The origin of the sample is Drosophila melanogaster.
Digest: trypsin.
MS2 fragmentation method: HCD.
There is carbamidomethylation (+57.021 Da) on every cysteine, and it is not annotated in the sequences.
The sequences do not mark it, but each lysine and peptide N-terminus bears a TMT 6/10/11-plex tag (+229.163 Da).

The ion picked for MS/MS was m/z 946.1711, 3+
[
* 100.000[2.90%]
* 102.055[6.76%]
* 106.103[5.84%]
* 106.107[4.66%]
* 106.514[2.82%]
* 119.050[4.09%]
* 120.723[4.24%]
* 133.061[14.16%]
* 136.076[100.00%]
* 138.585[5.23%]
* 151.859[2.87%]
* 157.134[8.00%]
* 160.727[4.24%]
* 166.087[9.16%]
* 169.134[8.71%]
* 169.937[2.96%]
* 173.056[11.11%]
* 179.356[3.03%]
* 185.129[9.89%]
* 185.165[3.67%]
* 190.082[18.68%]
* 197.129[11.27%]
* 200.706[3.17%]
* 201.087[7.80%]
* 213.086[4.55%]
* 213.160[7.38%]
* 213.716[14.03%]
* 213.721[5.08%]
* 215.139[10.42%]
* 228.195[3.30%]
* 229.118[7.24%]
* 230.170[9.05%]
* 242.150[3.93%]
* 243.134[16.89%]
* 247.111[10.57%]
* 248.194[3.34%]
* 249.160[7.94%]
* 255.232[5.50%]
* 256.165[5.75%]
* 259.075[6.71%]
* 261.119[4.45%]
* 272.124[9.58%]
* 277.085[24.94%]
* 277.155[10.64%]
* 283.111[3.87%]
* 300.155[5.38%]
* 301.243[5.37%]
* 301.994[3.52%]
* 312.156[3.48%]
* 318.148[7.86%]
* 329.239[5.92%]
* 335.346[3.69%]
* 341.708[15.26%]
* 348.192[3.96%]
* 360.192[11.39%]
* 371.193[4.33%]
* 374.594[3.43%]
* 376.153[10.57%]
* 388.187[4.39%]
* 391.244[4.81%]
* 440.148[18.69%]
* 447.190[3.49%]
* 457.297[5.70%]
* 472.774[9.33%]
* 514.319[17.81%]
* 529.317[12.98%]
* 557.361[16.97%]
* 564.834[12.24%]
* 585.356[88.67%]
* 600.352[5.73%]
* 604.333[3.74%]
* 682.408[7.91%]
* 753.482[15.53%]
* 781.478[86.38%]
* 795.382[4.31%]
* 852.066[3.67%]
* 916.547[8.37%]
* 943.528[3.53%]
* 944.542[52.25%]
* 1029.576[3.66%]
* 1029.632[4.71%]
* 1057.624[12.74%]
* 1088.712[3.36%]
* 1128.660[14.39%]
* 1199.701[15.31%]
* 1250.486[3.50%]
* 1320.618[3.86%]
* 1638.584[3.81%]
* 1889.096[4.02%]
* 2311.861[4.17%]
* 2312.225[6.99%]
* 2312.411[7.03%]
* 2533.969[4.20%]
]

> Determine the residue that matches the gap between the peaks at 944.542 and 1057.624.
That is a gap of 113.082, so it matches leucine or isoleucine (L/I) (residue mass 113.084).

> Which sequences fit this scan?
VGAGAPVYLAAVM[Oxidation]EYLAAEVLELAGN
ID confidence: almost certain

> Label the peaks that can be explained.
- y1, 133.061
- y2, 190.082
- y3, 261.119
- b1, 329.239
- b3, 457.297
- b4, 514.319
- b5, 585.356
- b6, 682.408
- b7, 781.478
- b8, 944.542
- b9, 1057.624
- b10, 1128.660
- b11, 1199.701
- y2-NH3, 173.056
- a1, 301.243
- a5, 557.361
- a7, 753.482
- a8, 916.547
- a9, 1029.632
- LA-CO internal, 157.134
- PV-CO internal, 169.134
- LA internal, 185.129
- VL-CO internal, 185.165
- PV internal, 197.129
- AE internal, 201.087
- VL internal, 213.160
- LE-CO internal, 215.139
- EV internal, 229.118
- AAV internal, 242.150
- LE internal, 243.134
- VM[Oxidation] internal, 247.111
- YL-CO internal, 249.160
- LAA internal, 256.165
- M[Oxidation]E-H2O internal, 259.075
- AAE internal, 272.124
- M[Oxidation]E internal, 277.085
- YL internal, 277.155
- AEV internal, 300.155
- AVM[Oxidation] internal, 318.148
- YLA internal, 348.192
- PVY internal, 360.192
- AAEV internal, 371.193
- VM[Oxidation]E internal, 376.153
- M[Oxidation]EY internal, 440.148
- AVM[Oxidation]E internal, 447.190
- E immonium, 102.055
- Y immonium, 136.076
- whole tag, 230.170

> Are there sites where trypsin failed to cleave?
None present.

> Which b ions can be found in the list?
b1, b3, b4, b5, b6, b7, b8, b9, b10 and b11.

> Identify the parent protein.
Histone H2A (His2A, P84051), residues 43 to 68 (shared; other genes: 1).

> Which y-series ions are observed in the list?
y1, y2 and y3.